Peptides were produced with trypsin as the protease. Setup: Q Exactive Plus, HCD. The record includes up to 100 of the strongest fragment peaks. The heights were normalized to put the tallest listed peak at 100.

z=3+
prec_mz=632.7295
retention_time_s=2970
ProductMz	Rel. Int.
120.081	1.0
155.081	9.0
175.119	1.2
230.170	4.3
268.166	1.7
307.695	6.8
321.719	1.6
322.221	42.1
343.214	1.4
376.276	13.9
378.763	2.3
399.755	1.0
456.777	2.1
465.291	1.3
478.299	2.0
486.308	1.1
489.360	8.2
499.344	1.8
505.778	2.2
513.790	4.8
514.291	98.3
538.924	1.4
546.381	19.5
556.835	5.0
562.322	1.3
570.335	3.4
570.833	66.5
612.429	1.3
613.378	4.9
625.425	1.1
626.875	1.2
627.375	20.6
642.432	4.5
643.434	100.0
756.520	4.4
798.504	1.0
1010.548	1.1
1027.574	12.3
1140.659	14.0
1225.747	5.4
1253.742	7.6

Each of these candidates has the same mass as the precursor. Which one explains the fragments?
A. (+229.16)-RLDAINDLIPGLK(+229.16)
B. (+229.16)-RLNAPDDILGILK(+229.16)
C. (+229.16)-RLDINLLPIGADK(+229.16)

Option A.

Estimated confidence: high
What each peak is:
376.276 → y1
489.360 → y2
546.381 → y3
643.434 → y4
322.221 → y4^2
756.520 → y5
378.763 → y5^2
307.695 → b3^2
343.214 → b4^2
798.504 → b5
399.755 → b5^2
456.777 → b6^2
1027.574 → b7
514.291 → b7^2
1140.659 → b8
570.833 → b8^2
1253.742 → b9
627.375 → b9^2
625.425 → y4-H2O
1010.548 → b7-NH3
505.778 → b7-NH3^2
562.322 → b8-NH3^2
1225.747 → a9
155.081 → int(PG)
268.166 → int(IPG)
230.170 → tag ion